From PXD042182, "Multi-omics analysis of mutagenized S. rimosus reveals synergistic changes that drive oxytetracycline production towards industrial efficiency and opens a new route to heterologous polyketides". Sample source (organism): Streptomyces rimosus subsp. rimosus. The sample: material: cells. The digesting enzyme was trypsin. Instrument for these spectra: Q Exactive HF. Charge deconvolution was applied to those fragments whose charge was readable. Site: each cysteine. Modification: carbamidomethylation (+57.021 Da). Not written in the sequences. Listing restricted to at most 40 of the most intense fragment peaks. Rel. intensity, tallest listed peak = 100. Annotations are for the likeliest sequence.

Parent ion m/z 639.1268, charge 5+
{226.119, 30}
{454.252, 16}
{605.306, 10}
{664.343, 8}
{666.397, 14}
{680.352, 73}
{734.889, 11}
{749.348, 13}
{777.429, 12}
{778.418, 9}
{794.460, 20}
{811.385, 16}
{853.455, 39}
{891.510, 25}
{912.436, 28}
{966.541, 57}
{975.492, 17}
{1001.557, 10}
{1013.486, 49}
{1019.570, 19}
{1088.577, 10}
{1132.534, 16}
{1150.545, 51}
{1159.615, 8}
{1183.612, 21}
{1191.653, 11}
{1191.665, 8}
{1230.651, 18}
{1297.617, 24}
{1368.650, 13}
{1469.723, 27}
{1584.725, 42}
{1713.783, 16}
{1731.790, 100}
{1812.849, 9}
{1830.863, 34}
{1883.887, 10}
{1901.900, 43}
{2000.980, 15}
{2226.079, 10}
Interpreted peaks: 1731.790 [y15]; 680.352 [y6]; 966.541 [b9]; 1150.545 [y10]; 1013.486 [y9]; 1901.900 [y17]; 1584.725 [y14]; 853.455 [b8]; 1830.863 [y16]; 226.119 [int PQ]; 912.436 [y8]; 1297.617 [y11]; 454.252 [y4]; 1132.534 [y10-H2O]; 1713.783 [y15-H2O]; 811.385 [y7]; 2000.980 [y18]; 1368.650 [y12]; 1191.653 [b11]; 2226.079 [y20]; 1883.887 [y17-H2O]; 1812.849 [y16-H2O]
Interpretation: TAQALRPDLPQVAVFDTAFHTTMPEHAAR (prob. 99%)
Modifications: none
Chemical formula: C141H219N41O42S
Cleavages seen: 15 of 28
Protein match: Acetate kinase (ackA, A0ABY3Z043)
Location: 138-166
Taxon: Streptomyces rimosus
Precursor neutral mass: 3190.598 Da
Order not fixed by the main ion series: T1-D8, P10-Q11, D16-T17, P24-E25, H26-R29